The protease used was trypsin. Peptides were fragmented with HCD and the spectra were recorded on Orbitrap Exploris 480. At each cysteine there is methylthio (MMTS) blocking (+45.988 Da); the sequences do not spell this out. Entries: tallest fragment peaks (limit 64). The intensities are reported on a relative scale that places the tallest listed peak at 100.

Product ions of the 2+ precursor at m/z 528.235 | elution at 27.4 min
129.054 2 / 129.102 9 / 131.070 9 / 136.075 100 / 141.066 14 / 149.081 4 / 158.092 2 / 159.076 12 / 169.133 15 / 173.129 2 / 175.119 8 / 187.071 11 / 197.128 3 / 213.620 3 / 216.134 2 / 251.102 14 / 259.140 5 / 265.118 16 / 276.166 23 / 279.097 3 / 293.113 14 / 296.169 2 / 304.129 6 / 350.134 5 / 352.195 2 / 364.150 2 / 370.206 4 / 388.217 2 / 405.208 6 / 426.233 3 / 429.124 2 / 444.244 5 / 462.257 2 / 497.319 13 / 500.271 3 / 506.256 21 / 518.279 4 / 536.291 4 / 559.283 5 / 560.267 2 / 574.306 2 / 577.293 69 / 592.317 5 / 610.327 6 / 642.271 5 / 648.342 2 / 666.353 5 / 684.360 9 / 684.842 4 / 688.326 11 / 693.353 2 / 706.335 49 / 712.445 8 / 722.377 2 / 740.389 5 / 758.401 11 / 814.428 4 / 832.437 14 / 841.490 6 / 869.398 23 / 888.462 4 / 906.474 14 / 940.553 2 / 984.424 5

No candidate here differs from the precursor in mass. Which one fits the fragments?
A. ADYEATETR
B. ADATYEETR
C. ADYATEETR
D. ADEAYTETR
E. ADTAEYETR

The answer is ADYEATETR, option A. Count the b and y ions that match: 10 for A, 6 for B, 8 for C, 7 for D and 6 for E.

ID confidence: 0.99
Fragment ions: Y immonium 136.075, y1-NH3 158.092, a2 159.076, y1 175.119, b2 187.071, internal-DY-CO 251.102, y2-NH3 259.140, internal-YE-CO 265.118, y2 276.166, internal-DY 279.097, internal-YE 293.113, b3 350.134, internal-YEA 364.150, y3 405.208, y4 506.256, y5-H2O 559.283, y5-NH3 560.267, y5 577.293, y6-H2O 688.326, y6 706.335, y7 869.398, y8 984.424